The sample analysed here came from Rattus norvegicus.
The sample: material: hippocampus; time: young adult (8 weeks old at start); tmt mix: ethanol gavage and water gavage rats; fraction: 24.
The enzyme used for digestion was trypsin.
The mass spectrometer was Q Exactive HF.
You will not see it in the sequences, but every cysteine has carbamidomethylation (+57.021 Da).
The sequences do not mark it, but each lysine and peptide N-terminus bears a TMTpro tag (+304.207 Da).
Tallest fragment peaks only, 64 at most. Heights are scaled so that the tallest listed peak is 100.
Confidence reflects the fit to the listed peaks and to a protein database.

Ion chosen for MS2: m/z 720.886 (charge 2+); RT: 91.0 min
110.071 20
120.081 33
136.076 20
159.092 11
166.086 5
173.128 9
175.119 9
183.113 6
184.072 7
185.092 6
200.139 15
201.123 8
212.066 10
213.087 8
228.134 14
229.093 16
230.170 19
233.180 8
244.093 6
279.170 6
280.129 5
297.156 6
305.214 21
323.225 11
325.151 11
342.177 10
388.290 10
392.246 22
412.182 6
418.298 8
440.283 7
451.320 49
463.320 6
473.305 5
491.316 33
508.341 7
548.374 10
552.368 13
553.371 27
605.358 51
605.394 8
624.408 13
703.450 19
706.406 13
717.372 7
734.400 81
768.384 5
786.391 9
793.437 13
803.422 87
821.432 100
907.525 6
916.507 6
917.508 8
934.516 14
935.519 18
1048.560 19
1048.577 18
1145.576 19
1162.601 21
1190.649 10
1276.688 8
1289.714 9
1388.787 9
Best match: SVNESLNNLF
Confidence: 99%
Mods: only the fixed ones
Chemical formula: C57[13C]7H102N14[15N]2O21
Calculated monoisotopic mass: 1439.7581 Da
Share of listed intensity explained: 60%
Source protein: Clathrin heavy chain 1 (Cltc, P11442)
Location: 1462-1471
Species: Rattus norvegicus
Precursor neutral mass: 1439.757 Da
Peptide ends: one end was not made by the enzyme
Fragment ions:
  120.08 imm(F)
  166.09 y1
  173.13 internal SL-CO
  183.11 internal SL-H2O
  200.14 internal LN-CO
  201.12 internal SL
  228.13 internal LN
  229.09 internal NN
  244.09 internal NE
  279.17 y2
  305.21 whole tag
  342.18 internal LNN
  392.25 b1
  463.32 a2
  473.31 b2-H2O
  491.32 b2
  605.36 b3
  706.41 a4
  717.37 b4-NH3
  734.40 b4
  793.44 a5
  803.42 b5-H2O
  821.43 b5
  916.51 b6-H2O
  934.52 b6
  1048.56 b7
  1145.58 b8-NH3
  1162.60 b8